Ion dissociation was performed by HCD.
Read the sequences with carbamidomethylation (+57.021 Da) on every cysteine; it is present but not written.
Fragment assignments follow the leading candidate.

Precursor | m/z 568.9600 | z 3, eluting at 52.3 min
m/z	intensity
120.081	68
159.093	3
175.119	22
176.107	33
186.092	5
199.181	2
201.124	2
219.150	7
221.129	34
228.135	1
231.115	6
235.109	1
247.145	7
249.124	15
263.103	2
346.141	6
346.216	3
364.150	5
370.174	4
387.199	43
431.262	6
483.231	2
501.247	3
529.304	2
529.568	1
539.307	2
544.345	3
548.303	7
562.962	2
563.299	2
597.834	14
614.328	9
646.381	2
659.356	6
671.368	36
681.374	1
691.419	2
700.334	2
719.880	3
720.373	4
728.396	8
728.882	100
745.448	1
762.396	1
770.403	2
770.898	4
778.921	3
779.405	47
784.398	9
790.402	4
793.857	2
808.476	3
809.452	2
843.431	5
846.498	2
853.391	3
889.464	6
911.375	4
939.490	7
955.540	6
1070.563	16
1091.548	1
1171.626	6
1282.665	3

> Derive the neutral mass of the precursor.
1703.858 Da, where the mass equals 3 times (m/z − 1.00728).

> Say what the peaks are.
120.081: imm F
175.119: y1
219.150: int(FV-28)
221.129: a2
228.135: int(IN)
231.115: b2-18
235.109: int(DF-28)
247.145: int(FV)
249.124: b2
263.103: int(DF)
346.141: b3-18
364.150: b3
370.174: y3-17
387.199: y3
483.231: y4-18
501.247: y4
548.303: y9^2
562.962: p-18^3
563.299: p-18^3 M+1
597.834: y10^2
614.328: y5
671.368: y11^2
719.880: y12-18^2
720.373: y12-17^2
728.882: y12^2
770.403: y13-18^2
770.898: y13-17^2
779.405: y13^2
939.490: y8
1091.548: b9

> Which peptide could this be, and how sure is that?
FTDFVRPLN[Deamidated]INPDR [90%]